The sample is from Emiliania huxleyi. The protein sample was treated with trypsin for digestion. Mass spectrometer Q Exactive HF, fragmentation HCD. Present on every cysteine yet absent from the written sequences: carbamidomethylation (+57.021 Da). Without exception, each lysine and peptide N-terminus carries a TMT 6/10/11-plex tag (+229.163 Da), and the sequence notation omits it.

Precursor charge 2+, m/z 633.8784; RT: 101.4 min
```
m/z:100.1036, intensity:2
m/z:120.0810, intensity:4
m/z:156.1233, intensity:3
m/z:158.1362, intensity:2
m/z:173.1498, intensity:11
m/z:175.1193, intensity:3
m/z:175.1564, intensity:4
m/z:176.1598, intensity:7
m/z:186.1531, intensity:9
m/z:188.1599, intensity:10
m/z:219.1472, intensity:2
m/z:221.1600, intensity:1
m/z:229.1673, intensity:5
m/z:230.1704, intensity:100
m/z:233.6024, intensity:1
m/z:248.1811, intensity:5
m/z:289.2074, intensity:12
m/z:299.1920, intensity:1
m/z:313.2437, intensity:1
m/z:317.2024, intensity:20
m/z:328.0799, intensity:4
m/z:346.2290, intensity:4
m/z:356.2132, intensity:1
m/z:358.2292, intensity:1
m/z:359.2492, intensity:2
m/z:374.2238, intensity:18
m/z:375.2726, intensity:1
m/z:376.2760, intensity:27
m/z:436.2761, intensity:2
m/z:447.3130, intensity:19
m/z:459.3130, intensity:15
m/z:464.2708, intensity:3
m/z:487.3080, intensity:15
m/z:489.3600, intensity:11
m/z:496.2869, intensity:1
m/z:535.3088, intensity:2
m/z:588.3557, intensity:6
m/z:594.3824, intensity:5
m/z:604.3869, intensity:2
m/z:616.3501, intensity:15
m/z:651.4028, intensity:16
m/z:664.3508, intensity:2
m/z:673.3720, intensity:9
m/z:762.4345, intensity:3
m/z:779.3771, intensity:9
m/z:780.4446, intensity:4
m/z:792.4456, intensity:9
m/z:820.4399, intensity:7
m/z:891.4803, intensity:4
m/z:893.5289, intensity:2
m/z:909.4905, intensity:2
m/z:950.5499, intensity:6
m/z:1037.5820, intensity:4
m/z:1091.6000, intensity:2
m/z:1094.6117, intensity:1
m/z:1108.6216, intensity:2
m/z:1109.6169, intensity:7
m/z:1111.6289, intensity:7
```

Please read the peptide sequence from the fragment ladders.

With a charge of 2+, the precursor at m/z 633.8784 amounts to 1265.742 Da as a neutral molecule.

y series (read from the C-terminus; start 19.018, water plus a proton):
y1 376.2760: +357.2582 = K(+229.16)
y2 447.3130: +71.0370 = A
y3 594.3824: +147.0694 = F
y4 651.4028: +57.0204 = G
y5 780.4446: +129.0418 = E
y6 893.5289: +113.0843 = L/I
y7 950.5499: +57.0210 = G
Taking the last y ion from MH+ leaves 316.20 = S with the terminal +229.16

The b ladder begins at 1.007 (a proton) and is read from the N-terminus:
b1 317.2024: +316.1951 = S with the terminal +229.16
b2 374.2238: +57.0214 = G
b3 487.3080: +113.0842 = L/I
b4 616.3501: +129.0421 = E
b5 673.3720: +57.0219 = G
b6 820.4399: +147.0679 = F
b7 891.4803: +71.0404 = A
Beyond the last b ion, up to the whole peptide (MH+, less water): 357.26 = K(+229.16)

SGLEGFAK is the matched peptide, and its calculated mass is 1265.739 Da. Telling L from I takes more than these masses.

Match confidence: 0.99
Identified fragments: 230.17 is intact tag, 376.28 is y1, 317.20 is b1, 447.31 is y2, 374.22 is b2, 651.40 is y4, 487.31 is b3, 616.35 is b4, 459.31 is a3, 289.21 is a1, 673.37 is b5, 792.45 is a6, 820.44 is b6, 588.36 is a4, 950.55 is y7, 594.38 is y3, 120.08 is immonium F, 891.48 is b7, 780.44 is y5, 346.23 is a2, 762.43 is y5-H2O, 893.53 is y6, 359.25 is y1-NH3, 356.21 is b2-H2O